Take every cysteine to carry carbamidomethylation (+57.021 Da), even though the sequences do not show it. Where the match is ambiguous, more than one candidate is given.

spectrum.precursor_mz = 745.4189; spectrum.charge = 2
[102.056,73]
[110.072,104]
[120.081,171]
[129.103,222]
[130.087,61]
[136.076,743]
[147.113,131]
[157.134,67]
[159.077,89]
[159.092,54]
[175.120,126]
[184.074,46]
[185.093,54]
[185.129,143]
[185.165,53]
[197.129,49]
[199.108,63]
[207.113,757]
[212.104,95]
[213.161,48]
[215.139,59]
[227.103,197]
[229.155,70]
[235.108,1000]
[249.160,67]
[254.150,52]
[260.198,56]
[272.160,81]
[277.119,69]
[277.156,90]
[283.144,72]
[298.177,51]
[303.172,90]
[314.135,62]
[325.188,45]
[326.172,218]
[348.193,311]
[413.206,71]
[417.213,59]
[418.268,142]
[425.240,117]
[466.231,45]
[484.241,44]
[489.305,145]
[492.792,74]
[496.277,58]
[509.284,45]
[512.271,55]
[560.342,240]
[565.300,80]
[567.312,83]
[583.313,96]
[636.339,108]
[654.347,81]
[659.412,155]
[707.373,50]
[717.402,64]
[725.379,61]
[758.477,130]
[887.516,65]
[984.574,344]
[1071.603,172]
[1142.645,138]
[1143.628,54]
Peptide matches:
- AYLASPEVVAASALK (confident, 99%)
Elemental formula: C68H112N16O21 | Monoisotopic mass: 1488.8188 Da | Precursor mass error: +3.0 ppm | Cleavages seen: 12 of 14 | Species: Neurospora crassa | Residues the ladder does not order: A1-Y2, S12-A13
Peak labels: E immonium 102.056; y1-H2O 129.103; y1-NH3 130.087; Y immonium 136.076; y1 147.113; internal-LA-CO 157.134; internal-AS 159.077; internal-SP 185.093; internal-LA 185.129; internal-PE-CO 199.108; a2 207.113; internal-PE 227.103; b2 235.108; internal-YL-CO 249.160; internal-LAS-H2O 254.150; y2 260.198; internal-LAS 272.160; internal-YL 277.156; internal-SPE 314.135; internal-PEV 326.172; b3 348.193; internal-SPEV 413.206; y4 418.268; internal-PEVV 425.240; y5 489.305; y10++ 492.792; internal-PEVVA 496.277; y6 560.342; internal-PEVVAA 567.312; y7 659.412; y8 758.477; y9 887.516; y10 984.574; y11 1071.603; y12 1142.645

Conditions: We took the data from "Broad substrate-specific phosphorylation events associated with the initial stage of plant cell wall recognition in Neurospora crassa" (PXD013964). The analysed material came from Neurospora crassa. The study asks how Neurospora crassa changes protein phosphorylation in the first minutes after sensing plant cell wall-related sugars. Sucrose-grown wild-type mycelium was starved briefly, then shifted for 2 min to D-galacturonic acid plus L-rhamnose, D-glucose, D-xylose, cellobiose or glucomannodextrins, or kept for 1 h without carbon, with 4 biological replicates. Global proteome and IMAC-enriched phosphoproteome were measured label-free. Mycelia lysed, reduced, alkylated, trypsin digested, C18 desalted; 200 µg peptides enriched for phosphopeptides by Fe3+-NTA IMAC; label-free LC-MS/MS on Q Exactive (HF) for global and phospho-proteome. Experimental condition: strain: FGSC 2489; genotype: wild type; medium: Vogel's salts, pre-grown on 2% sucrose; treatment: D-xylose; dose: 2 mM; time: 2 minute. The protease here was trypsin.